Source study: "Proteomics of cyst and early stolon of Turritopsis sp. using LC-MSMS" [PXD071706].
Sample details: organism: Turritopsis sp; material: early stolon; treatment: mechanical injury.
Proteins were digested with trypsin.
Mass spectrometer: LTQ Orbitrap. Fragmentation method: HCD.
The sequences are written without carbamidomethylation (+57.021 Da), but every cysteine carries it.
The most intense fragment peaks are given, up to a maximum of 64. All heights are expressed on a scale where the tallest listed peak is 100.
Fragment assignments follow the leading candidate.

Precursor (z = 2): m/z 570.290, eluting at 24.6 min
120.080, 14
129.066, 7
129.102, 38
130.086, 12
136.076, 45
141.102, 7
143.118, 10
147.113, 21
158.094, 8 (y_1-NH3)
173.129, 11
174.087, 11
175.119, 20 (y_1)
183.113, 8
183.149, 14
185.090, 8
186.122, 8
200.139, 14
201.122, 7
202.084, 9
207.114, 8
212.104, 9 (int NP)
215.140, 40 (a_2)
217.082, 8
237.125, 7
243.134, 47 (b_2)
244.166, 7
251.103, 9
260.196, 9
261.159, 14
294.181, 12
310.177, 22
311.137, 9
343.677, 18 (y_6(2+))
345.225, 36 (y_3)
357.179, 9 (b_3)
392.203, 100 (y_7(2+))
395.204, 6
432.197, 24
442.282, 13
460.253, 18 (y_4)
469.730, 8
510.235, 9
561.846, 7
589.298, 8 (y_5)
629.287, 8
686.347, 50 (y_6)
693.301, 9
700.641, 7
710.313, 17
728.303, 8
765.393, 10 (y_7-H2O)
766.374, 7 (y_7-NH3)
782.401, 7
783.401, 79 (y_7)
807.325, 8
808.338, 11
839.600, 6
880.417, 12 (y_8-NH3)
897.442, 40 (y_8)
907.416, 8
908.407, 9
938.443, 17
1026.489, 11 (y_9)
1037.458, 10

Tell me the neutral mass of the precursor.
(m/z − 1.00728) × 2 = 1138.565 Da.

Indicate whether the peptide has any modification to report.
Yes, record deamidation on N7.

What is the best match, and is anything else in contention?
- IENPPEN(deam)GIR [very strong, 99%]